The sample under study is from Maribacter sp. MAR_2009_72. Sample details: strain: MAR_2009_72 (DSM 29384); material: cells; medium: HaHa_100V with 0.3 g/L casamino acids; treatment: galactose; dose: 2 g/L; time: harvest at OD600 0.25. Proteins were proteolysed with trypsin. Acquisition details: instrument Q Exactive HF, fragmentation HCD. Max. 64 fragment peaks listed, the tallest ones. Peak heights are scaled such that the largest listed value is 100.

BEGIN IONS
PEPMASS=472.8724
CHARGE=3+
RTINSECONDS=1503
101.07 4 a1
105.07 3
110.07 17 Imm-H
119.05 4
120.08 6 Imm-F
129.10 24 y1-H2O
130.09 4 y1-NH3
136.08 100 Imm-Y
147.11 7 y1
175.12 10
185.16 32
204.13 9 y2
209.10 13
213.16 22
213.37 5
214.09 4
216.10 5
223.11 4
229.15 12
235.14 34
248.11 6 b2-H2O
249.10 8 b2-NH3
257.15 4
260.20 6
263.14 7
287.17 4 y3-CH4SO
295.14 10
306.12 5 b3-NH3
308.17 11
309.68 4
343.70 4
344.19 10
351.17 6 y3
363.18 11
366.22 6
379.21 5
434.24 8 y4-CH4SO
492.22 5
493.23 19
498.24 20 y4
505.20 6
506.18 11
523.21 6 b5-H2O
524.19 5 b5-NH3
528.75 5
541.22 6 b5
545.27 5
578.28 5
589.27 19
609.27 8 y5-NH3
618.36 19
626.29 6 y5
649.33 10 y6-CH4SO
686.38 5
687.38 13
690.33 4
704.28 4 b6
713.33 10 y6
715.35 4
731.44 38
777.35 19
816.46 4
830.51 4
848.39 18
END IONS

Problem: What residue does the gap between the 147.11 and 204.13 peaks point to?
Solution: The step is 57.02; glycine (G) has residue mass 57.02 and matches it.

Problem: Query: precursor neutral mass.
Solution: 1415.595 Da, from (m/z − 1.00728) × 3.

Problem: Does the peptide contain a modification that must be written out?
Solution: Yes, the peptide is modified: oxidation on M10.

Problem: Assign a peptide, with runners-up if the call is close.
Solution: QHGMSYSQFM(+15.99)GK
P(correct): 0.99
Likely interfering peptide: YVVAHASTPEGMR (3+, m/z 473.23): y1 = 175.12 | b2 = 263.14 | y3 = 363.18 | y4 = 492.22 | y5 = 589.27 | y7 = 777.35 | y8 = 848.39